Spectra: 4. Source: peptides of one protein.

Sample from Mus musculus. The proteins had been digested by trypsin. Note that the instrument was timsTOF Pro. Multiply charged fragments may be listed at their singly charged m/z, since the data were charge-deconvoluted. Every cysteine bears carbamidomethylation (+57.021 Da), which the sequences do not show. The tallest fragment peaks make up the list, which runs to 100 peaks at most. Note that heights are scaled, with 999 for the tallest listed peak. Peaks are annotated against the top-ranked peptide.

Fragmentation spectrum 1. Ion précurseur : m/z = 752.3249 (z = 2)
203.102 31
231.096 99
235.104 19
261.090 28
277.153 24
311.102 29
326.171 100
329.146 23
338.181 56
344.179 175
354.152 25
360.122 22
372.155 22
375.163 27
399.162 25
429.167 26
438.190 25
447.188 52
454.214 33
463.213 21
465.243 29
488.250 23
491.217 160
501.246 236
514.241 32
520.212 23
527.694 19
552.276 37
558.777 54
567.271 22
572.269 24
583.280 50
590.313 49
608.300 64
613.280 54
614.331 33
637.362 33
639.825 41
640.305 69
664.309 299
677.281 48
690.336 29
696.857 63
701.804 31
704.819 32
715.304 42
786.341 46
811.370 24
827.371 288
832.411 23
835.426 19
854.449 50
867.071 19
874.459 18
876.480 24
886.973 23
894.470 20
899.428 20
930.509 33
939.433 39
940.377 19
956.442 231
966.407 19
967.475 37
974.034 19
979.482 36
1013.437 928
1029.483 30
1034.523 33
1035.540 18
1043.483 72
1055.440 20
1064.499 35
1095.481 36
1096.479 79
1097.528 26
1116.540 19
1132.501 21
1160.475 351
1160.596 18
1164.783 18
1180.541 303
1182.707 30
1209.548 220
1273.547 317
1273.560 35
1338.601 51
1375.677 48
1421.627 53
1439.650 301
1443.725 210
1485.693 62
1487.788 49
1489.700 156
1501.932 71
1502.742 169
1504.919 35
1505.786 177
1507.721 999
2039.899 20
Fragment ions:
338.181  y2 +YR
501.246  y3 +Y
664.309  y4 +Y
827.371  y5 +Y
1013.437  y7 +GE
1160.475  y8 +M[+15.9949]
1273.560  y9 +L
701.804  y10++ +E
231.096  b2 +TE
344.179  b3 +L
491.217  b4 +M[+15.9949]
677.281  b6 +GE
1096.479  y8-CH4SO
1338.601  y10-CH4SO
326.171  b3-H2O
613.280  b6-CH4SO
203.102  a2
447.188  internal ELM[+15.9949]G
Rank 1: TELM[+15.9949]GEYYYYR, probability 99%

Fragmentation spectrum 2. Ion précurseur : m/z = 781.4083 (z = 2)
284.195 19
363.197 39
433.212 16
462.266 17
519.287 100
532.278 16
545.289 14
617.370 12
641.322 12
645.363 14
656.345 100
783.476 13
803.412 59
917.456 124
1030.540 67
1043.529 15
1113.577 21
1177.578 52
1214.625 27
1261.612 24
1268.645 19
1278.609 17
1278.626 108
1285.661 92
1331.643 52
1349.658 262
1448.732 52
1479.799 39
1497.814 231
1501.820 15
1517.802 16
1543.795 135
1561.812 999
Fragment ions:
363.197  y3 +STR
462.266  y4 +V
519.287  y5 +G
656.345  y6 +H
803.412  y7 +F
917.456  y8 +N
1030.540  y9 +L
1177.578  y10 +M[+15.9949]
1278.626  y11 +T
1349.658  y12 +A
1448.732  y13 +V
284.195  b3 +LVA
532.278  b5 +TM[+15.9949]
645.363  b6 +L
1043.529  b9 +NFH
1113.577  y10-CH4SO
1214.625  y11-CH4SO
1285.661  y12-CH4SO
1331.643  y12-H2O
1268.645  b12-H2O
617.370  a6
1561.812  precursor
433.212  internal ATM[+15.9949]L
Rank 1: LVATM[+15.9949]LNFHGVSTR, probability 99%

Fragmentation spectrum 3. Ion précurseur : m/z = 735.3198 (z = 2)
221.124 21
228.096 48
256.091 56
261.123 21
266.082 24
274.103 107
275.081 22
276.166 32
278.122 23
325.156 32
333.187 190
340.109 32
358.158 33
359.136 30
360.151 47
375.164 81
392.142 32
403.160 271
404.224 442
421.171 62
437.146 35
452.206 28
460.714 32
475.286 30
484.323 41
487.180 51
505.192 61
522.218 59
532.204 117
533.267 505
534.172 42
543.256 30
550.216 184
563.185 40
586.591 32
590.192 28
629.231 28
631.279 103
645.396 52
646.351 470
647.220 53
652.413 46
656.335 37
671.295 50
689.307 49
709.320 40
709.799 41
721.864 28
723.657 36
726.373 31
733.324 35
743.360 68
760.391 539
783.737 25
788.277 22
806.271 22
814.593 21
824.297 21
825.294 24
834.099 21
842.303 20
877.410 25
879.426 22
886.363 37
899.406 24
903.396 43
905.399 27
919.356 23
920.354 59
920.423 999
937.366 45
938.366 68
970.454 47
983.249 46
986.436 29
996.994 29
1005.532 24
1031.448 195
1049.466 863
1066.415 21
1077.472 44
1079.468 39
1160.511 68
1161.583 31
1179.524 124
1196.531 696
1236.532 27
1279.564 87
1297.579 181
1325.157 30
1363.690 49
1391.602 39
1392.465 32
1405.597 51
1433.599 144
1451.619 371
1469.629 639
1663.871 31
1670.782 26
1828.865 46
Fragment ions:
276.166  y2 +TR
333.187  y3 +G
404.224  y4 +A
533.267  y5 +E
646.351  y6 +L
760.391  y7 +N
920.423  y8 +C
460.714  y8++
1049.466  y9 +E
1196.531  y10 +F
1297.579  y11 +T
274.103  b3 +N[+0.9840]GT
421.171  b4 +F
550.216  b5 +E
937.366  b8 +CNL
1066.415  b9 +E
743.360  y7-NH3
903.396  y8-NH3
452.206  y8-NH3++
1031.448  y9-H2O
1279.564  y11-H2O
256.091  b3-H2O
403.160  b4-H2O
532.204  b5-H2O
806.271  b7-H2O
919.356  b8-H2O
920.354  b8-NH3
522.218  a5
1469.629  precursor
275.081  internal CN
437.146  internal FEC
Rank 1: N[+0.9840]GTFECNLEAGTR, probability 98%

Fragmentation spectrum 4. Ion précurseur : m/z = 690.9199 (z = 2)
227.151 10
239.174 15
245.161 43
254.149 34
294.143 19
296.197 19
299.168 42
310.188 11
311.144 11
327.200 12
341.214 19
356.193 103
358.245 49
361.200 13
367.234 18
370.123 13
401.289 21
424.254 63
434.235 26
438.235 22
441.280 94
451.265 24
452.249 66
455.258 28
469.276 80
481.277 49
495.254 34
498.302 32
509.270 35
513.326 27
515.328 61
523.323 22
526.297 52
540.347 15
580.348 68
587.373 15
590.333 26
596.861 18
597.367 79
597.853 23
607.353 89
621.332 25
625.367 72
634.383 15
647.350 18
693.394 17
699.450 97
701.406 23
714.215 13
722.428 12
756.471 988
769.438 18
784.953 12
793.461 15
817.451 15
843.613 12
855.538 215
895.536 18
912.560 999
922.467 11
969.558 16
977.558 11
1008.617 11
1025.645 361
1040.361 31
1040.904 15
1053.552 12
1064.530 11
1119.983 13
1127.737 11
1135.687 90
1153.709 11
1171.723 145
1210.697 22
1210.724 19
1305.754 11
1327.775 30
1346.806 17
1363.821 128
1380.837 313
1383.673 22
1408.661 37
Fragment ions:
401.289  y3 +LLR
515.328  y4 +N
699.450  y6 +LA
756.471  y7 +G
855.538  y8 +V
912.560  y9 +G
1025.645  y10 +L
513.326  y10++
1153.709  y11 +Q
1210.724  y12 +G
356.193  b4
469.276  b5 +L
526.297  b6 +G
625.367  b7 +V
498.302  y4-NH3
895.536  y9-NH3
1008.617  y10-NH3
451.265  b5-H2O
452.249  b5-NH3
509.270  b6-NH3
607.353  b7-H2O
441.280  a5
597.367  a7
1380.837  precursor
299.168  internal LGQ
327.200  internal LGVG
Rank 1: GLGQLGVGLANLLR, probability 99%

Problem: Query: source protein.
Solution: L-threonine 3-dehydrogenase, mitochondrial (Tdh, Q8K3F7).

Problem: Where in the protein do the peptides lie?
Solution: GLGQLGVGLANLLR (63-76), TELMGEYYYYR (202-212), NGTFECNLEAGTR (250-262), LVATMLNFHGVSTR (355-368).

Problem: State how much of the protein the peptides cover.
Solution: The peptides cover 52 of the 373 residues, i.e. 14%.